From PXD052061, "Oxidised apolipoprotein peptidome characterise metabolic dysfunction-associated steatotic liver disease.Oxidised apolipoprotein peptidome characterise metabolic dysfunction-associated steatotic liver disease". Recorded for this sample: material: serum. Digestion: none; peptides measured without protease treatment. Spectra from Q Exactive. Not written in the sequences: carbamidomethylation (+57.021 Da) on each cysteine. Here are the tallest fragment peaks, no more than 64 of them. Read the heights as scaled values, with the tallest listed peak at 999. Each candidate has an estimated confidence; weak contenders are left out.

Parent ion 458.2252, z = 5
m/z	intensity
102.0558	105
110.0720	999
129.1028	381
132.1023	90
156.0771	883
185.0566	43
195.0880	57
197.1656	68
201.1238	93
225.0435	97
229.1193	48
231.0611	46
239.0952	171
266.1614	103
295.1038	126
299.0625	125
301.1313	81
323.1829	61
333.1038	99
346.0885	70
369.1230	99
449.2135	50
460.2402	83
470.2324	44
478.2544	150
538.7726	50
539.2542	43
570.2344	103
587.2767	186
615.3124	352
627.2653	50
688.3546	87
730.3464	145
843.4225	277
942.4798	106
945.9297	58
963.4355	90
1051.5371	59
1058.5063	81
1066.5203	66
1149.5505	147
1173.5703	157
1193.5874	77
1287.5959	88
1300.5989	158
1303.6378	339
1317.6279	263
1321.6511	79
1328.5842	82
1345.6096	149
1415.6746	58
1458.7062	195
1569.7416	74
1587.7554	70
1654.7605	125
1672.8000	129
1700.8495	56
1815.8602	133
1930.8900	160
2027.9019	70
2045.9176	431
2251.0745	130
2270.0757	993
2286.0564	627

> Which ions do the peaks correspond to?
mz,ion
156.0771,y1 +H
478.2544,y4 +GHK
615.3124,y5 +H
730.3464,y6 +D
843.4225,y7 +L
942.4798,y8 +V
1193.5874,y11 +GGH
1321.6511,y12 +Q
1458.7062,y13 +H
1587.7554,y14 +E
1700.8495,y15 +L
1815.8602,y16 +D
1930.8900,y17 +D
2045.9176,y18 +D
587.2767,b5
1345.6096,b12
449.2135,b12^3+
1672.8000,b15 +VLD
1066.5203,b19^2+
266.1614,y2-H2O
460.2402,y4-H2O
1303.6378,y12-H2O
1569.7416,y14-H2O
2027.9019,y18-H2O
570.2344,b5-NH3
539.2542,b9-NH3^2+
1328.5842,b12-NH3
1654.7605,b15-H2O
1317.6279,a12
195.0880,internal GH
201.1238,internal LD-CO
229.1193,internal LD
231.0611,internal DD
323.1829,internal GHK
346.0885,internal DDD
102.0558,Imm-E
110.0720,Imm-H

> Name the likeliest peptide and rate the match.
KLDDDLEHQGGHVLDHGHKH (confident)

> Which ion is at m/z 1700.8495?
That's y15 at m/z 1700.8495, in other words the last 15 residues (LEHQGGHVLDHGHKH), charge 1+.